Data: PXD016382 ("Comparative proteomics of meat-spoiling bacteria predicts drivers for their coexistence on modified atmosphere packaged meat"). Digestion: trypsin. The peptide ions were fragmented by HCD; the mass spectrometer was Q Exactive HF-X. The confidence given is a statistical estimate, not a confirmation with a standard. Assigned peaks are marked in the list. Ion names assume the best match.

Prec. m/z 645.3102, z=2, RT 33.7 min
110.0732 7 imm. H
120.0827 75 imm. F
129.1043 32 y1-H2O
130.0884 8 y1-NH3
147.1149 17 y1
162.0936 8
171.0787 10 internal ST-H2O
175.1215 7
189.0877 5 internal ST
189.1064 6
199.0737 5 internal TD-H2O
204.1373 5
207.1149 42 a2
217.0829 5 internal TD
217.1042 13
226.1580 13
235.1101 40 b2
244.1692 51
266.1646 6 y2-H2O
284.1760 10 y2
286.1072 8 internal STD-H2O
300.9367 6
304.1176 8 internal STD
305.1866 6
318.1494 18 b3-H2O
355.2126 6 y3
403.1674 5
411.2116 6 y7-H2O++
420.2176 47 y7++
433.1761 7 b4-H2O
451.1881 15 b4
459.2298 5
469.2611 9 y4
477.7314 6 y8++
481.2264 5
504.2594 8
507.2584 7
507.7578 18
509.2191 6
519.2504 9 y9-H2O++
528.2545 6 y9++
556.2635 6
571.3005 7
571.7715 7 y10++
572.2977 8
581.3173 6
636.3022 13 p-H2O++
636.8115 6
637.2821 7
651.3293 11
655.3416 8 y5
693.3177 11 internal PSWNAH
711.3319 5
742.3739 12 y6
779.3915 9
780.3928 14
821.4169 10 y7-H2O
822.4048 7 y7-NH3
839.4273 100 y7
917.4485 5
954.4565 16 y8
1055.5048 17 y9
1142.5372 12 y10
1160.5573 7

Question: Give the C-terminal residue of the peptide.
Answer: Lysine, symbol K.

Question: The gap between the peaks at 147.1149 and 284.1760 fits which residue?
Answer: The residue matching the gap of 137.0611 is histidine (H), residue mass 137.0589.

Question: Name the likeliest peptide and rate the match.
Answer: FSTDPSWNAHK (prob. 99%)

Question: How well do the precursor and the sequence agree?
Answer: Taking 645.2991 as the calculated m/z, the error equals +17.2 ppm.

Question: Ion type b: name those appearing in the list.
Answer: b2 and b4.

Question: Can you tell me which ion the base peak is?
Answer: m/z 839.4273 represents y7, namely the last 7 residues (PSWNAHK), charge 1+.